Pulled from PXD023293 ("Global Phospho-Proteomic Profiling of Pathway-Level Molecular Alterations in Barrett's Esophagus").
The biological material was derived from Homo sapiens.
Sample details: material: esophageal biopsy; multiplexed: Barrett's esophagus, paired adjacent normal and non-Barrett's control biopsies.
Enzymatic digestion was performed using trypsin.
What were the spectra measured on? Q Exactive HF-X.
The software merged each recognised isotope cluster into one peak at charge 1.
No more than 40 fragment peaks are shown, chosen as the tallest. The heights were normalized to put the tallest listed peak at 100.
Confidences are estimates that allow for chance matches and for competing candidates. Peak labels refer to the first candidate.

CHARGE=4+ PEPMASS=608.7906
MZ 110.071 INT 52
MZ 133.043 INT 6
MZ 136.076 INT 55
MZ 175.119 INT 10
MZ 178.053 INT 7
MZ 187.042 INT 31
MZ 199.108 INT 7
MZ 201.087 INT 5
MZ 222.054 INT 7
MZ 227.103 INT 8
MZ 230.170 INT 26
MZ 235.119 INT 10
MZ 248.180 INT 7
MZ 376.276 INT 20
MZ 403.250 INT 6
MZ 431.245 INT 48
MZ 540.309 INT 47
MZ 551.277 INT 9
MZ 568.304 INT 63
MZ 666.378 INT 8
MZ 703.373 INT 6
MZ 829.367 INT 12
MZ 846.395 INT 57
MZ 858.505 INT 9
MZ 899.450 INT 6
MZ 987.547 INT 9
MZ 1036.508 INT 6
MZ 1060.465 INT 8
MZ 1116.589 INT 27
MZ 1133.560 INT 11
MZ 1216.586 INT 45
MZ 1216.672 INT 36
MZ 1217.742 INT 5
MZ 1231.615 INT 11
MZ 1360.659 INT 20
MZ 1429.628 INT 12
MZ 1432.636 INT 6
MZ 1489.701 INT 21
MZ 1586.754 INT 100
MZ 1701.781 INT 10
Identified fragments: 376.28 is y1; 858.51 is y4; 987.55 is y5; 1116.59 is y6; 1231.62 is y7; 1360.66 is y8; 1489.70 is y9; 1586.75 is y10; 1701.78 is y11; 431.25 is b2; 568.30 is b3; 846.40 is b5; 551.28 is b3-17; 829.37 is b5-17; 403.25 is a2; 540.31 is a3; 199.11 is PE-28 internal; 227.10 is PE internal; 110.07 is imm(H); 136.08 is imm(Y); 230.17 is intact tag
Sequence: [TMT6plex]-SNHYDPEEDEEYYRK[TMT6plex]
Confidence: very high
Modifications: a TMT 6/10/11-plex tag on the N-terminus and a TMT 6/10/11-plex tag on K15
Elemental formula: C101[13C]8H156N24[15N]2O37
Monoisotopic mass: 2431.1334 Da
Mass error: -0.0 ppm
Matched intensity: 73%
Bond coverage: 11 of 14
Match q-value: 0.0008
From protein: Tight junction protein 1 (TJP1, Q07157)
Protein positions: 1343-1357
Species: Homo sapiens
Neutral mass: 2431.133 Da
Residues the ladder does not order: S1-N2, Y12-R14